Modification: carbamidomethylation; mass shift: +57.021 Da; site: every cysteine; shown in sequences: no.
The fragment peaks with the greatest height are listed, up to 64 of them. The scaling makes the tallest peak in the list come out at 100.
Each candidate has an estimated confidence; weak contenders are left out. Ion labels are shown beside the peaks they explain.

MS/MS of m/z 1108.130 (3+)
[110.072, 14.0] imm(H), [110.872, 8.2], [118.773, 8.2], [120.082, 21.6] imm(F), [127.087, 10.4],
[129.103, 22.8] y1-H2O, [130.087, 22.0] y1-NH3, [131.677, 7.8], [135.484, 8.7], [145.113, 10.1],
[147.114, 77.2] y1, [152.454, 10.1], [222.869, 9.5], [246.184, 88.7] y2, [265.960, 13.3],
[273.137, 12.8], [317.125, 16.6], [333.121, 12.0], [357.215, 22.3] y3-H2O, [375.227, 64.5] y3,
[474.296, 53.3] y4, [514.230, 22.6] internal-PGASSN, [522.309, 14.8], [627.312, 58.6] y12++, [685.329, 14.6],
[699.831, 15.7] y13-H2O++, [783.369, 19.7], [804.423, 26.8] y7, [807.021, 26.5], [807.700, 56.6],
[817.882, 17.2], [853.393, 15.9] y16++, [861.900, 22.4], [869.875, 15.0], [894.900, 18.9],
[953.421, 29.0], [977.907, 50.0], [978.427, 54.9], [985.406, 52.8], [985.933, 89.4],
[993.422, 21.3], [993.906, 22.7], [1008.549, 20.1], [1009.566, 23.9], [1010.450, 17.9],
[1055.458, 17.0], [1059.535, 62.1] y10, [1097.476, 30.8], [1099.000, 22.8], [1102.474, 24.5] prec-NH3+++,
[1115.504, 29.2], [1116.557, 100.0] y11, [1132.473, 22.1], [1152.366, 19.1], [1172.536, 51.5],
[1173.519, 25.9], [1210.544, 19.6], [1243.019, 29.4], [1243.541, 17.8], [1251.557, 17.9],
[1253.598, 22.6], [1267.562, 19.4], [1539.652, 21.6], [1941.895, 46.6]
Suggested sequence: (+42.01)-NWDAGFGGPGASSNPCSDSYHGPSANSEVEVK
Posterior probability: 0.90
Mods: acetylation on the N-terminus
Elemental formula: C140H200N40O53S
Monoisotopic mass: 3321.3905 Da
Source protein: Carboxypeptidase A2 (CPA2, P48052)
Residues: 256-287
Observed mass: 3321.368 Da
Order taken from the database: N1-C16, S17-Y20, P23-A25, N26-E28

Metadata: Organism: Homo sapiens. The peptides come from proteins digested with trypsin. The experiment used HCD for fragmentation.